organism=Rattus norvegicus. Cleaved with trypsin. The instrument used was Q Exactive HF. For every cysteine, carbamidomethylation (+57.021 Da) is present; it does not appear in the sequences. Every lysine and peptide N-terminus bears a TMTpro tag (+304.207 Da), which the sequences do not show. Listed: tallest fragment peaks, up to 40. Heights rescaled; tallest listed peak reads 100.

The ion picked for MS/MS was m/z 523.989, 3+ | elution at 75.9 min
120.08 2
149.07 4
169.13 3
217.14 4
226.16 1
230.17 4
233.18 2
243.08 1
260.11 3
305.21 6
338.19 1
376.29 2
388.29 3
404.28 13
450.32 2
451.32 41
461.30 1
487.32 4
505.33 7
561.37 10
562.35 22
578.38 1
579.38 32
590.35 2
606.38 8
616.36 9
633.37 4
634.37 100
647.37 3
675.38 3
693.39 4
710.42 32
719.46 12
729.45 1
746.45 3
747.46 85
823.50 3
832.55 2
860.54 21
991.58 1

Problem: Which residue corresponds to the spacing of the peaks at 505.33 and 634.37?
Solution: The distance between the peaks is 129.04, which fits the residue mass of glutamate (E), 129.04.

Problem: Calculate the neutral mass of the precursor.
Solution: 1568.945 Da = 3 × (m/z − 1.00728).

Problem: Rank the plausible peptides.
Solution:
1) VTEIIMQK, probability 99%

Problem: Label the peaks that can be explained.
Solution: 226.16 is y1^2+; 260.11 is internal MQ; 305.21 is cleaved tag; 376.29 is a1; 404.28 is b1; 451.32 is y1; 487.32 is b2-18; 505.33 is b2; 561.37 is y2-18; 562.35 is y2-17; 579.38 is y2; 606.38 is a3; 616.36 is b3-18; 634.37 is b3; 693.39 is y3-17; 710.42 is y3; 719.46 is a4; 729.45 is b4-18; 747.46 is b4; 823.50 is y4; 832.55 is a5; 860.54 is b5; 991.58 is b6

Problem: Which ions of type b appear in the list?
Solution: b1, b2, b3, b4, b5 and b6.